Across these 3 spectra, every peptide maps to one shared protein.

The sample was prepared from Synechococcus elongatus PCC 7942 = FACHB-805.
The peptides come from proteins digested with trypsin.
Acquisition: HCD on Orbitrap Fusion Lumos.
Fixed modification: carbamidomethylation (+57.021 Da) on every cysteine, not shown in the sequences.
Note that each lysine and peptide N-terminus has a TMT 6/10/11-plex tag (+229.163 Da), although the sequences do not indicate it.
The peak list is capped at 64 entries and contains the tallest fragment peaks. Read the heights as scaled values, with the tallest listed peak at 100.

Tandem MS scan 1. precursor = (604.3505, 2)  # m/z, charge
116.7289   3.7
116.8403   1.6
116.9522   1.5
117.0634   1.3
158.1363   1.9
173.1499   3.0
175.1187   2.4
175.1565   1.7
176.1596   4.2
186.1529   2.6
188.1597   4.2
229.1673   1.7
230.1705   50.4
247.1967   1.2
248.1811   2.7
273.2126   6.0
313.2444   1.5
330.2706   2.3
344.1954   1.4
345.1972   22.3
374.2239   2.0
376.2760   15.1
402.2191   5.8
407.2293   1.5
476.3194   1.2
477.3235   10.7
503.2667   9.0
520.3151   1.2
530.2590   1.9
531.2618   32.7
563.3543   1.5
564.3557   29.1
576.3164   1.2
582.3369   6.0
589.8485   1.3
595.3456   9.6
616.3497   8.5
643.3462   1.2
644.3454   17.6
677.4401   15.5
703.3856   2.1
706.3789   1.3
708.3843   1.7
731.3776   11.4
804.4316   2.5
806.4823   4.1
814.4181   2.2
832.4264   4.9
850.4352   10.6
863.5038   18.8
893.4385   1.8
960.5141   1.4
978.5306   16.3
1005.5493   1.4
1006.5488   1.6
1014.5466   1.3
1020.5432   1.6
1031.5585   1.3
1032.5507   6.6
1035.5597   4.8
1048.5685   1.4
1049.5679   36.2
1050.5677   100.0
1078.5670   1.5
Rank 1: N[Deamidated]GEISTK
Match probability: 99%
Also possible: none in contention
Peak assignments:
* 230.1705 = whole tag
* 345.1972 = b1
* 374.2239 = a2
* 376.2760 = y1
* 402.2191 = b2
* 477.3235 = y2
* 503.2667 = a3
* 531.2618 = b3
* 564.3557 = y3
* 595.3456 = precursor-H2O^2
* 616.3497 = a4
* 644.3454 = b4
* 677.4401 = y4
* 703.3856 = a5
* 731.3776 = b5
* 804.4316 = a6
* 806.4823 = y5
* 814.4181 = b6-H2O
* 832.4264 = b6
* 863.5038 = y6

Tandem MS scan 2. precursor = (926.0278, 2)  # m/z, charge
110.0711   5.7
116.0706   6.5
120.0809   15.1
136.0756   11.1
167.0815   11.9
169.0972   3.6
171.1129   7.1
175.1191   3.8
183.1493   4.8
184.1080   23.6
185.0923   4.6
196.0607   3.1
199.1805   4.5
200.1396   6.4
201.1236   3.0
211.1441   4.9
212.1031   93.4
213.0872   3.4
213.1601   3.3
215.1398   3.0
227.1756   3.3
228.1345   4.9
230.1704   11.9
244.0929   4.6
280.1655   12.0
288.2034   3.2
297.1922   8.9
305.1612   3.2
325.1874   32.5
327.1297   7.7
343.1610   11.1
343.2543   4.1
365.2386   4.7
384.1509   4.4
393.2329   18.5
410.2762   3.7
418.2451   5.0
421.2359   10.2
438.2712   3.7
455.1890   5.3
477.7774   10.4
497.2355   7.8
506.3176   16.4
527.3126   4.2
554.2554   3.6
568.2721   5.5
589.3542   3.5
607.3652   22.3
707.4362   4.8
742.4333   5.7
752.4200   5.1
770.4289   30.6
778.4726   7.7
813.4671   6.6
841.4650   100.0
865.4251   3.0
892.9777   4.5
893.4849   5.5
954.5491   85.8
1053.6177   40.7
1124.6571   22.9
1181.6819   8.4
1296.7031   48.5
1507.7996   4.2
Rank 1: YITYAIVAGDPNILV
Match probability: 99%
Also possible: none in contention
Peak assignments:
* 136.0756 = imm. Y
* 171.1129 = int. VA
* 184.1080 = int. PN-CO
* 185.0923 = int. DP-CO
* 199.1805 = int. IL-CO
* 200.1396 = int. NI-CO
* 212.1031 = int. PN
* 213.0872 = int. DP
* 213.1601 = y2-H2O
* 215.1398 = int. IT
* 227.1756 = int. IL
* 228.1345 = int. NI
* 230.1704 = whole tag
* 244.0929 = int. AGD
* 325.1874 = int. PNI
* 327.1297 = int. DPN
* 343.1610 = int. VAGD
* 365.2386 = a1
* 384.1509 = int. GDPN
* 393.2329 = b1
* 438.2712 = int. PNIL
* 506.3176 = b2
* 589.3542 = b3-H2O
* 607.3652 = b3
* 742.4333 = a4
* 752.4200 = b4-H2O
* 770.4289 = b4
* 813.4671 = a5
* 841.4650 = b5
* 954.5491 = b6
* 1053.6177 = b7
* 1124.6571 = b8
* 1181.6819 = b9
* 1296.7031 = b10
* 1507.7996 = b12

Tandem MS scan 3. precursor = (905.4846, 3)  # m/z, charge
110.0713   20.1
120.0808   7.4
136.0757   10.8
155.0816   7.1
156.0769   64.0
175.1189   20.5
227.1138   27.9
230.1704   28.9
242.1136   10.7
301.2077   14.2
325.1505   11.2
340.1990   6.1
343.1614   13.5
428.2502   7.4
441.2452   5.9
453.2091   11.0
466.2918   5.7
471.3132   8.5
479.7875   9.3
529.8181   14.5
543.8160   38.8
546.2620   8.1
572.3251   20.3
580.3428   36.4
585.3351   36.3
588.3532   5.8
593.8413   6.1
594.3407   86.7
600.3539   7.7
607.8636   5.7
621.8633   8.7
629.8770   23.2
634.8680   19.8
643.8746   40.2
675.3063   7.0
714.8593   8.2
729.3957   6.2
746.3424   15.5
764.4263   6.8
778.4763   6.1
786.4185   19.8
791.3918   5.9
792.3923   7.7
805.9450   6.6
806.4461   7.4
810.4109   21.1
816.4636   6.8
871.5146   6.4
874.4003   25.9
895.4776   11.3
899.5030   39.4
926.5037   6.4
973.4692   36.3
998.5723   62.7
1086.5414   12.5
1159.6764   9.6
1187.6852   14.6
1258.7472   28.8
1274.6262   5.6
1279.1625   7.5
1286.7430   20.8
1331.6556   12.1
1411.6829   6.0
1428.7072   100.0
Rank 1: ARPQLYQTVPGSTIVQAEQQDR
Match probability: 99%
Also possible: none in contention
Peak assignments:
* 136.0757 = imm. Y
* 155.0816 = int. PG
* 175.1189 = y1
* 230.1704 = whole tag
* 242.1136 = int. PGS
* 301.2077 = b1
* 343.1614 = int. PGST
* 479.7875 = b6^2
* 543.8160 = b7^2
* 546.2620 = y4
* 585.3351 = b8-H2O^2
* 594.3407 = b8^2
* 634.8680 = b9-H2O^2
* 643.8746 = b9^2
* 675.3063 = y5
* 714.8593 = y13^2
* 746.3424 = y6
* 764.4263 = b12^2
* 778.4763 = b5-NH3
* 805.9450 = b13-H2O^2
* 806.4461 = b13-NH3^2
* 874.4003 = y7
* 973.4692 = y8
* 1258.7472 = a9
* 1274.6262 = y11
* 1286.7430 = b9
* 1331.6556 = y12
* 1411.6829 = y13-NH3
* 1428.7072 = y13

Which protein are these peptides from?
Phycobiliprotein ApcE (apcE, P28035, Synechococcus sp.).

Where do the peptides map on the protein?
ARPQLYQTVPGSTIVQAEQQDR (12-33), YITYAIVAGDPNILV (168-182), NGEISTK (317-323).

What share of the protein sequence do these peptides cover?
6% of the sequence (44 out of 705 residues).